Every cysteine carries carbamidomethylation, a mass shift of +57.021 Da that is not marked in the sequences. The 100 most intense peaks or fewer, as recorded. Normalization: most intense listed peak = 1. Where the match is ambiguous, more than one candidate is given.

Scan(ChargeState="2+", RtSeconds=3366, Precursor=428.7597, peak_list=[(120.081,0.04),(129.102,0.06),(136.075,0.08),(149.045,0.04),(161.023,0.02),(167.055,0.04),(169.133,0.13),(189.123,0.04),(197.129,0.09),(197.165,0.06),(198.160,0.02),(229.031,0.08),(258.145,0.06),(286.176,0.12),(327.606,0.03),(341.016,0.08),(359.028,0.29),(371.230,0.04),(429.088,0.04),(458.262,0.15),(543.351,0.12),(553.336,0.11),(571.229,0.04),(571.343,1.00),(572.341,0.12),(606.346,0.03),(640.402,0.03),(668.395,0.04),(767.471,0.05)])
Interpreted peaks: 571.343 b5, 458.262 b4, 169.133 internal-PV-CO, 572.341 b5 iso1, 543.351 a5, 286.176 y3, 553.336 b5-H2O, 197.129 internal-PV, 258.145 b2, 767.471 b7, 189.123 y2, 668.395 b6, 640.402 a6
Sequences that fit:
* KESLLPVA | 98%
Mods: none | Molecular formula: C39H69N9O12 | Mass error: -2.0 ppm | Backbone bonds with an ion: 5 of 7 | Species: Homo sapiens | Order not fixed by the main ion series: K1-E2, S3-L4

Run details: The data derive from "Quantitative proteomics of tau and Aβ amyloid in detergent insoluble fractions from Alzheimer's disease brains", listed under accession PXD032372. organism=Homo sapiens. Digested with Lys-N. Acquisition: HCD on Orbitrap Eclipse.